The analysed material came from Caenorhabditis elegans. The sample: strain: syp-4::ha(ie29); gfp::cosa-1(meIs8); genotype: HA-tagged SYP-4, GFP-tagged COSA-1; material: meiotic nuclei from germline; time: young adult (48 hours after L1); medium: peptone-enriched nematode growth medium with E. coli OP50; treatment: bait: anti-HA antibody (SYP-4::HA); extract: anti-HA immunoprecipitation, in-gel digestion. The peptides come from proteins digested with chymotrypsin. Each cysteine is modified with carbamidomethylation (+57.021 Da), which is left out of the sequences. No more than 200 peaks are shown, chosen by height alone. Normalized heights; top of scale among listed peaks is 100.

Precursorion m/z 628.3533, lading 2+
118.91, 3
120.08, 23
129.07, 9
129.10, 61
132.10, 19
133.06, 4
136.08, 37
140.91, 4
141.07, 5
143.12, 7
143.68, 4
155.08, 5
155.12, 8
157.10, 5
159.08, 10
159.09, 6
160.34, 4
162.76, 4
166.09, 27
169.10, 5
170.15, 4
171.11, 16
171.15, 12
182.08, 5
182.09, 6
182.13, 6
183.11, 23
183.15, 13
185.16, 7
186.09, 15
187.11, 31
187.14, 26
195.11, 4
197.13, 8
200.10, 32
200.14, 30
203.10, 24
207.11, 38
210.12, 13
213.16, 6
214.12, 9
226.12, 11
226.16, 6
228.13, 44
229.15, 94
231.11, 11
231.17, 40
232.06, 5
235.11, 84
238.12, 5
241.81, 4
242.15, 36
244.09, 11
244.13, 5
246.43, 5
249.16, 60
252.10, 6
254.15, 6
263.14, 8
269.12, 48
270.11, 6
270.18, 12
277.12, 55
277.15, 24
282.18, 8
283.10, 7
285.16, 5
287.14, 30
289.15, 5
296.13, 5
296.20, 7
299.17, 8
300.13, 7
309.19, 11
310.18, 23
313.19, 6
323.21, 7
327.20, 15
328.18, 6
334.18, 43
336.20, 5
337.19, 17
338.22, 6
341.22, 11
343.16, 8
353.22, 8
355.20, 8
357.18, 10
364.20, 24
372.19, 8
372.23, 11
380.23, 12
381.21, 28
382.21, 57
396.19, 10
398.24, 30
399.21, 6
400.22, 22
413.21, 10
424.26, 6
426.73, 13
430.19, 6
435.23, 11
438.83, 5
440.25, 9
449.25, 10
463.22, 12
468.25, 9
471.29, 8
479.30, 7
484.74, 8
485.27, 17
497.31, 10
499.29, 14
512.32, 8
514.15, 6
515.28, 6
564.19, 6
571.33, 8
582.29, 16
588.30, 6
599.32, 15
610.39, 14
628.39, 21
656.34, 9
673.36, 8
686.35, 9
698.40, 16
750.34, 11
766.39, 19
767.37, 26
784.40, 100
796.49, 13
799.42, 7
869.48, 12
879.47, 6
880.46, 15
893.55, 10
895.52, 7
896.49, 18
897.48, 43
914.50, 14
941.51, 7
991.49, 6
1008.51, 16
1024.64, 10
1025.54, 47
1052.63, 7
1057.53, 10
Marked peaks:
- y1, 132.10
- y2-H2O, 213.16
- b2-NH3, 226.12
- y2, 231.17
- LNG internal, 285.16
- GQL internal, 299.17
- NGQ internal, 300.13
- y3-H2O, 341.22
- NEL internal, 357.18
- b3, 372.19
- LNGQ internal, 413.21
- b8^2+, 449.25
- b4-NH3, 468.25
- b4, 485.27
- b5-NH3, 582.29
- b5, 599.32
- b6, 656.34
- b7-H2O, 766.39
- b7-NH3, 767.37
- b7, 784.40
- a8, 869.48
- b8-H2O, 879.47
- b8-NH3, 880.46
- b8, 897.48
- b9-NH3, 1008.51
- b9, 1025.54
Suggested sequence: KNELNGQLQVL (0.99)
Elemental formula: C54H94N16O18
Precursor mass error: -0.9 ppm
Explained intensity: 21%
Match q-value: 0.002
Source protein: Probable elongation factor 1-gamma (eef-1G, P54412)
Precursor neutral mass: 1254.692 Da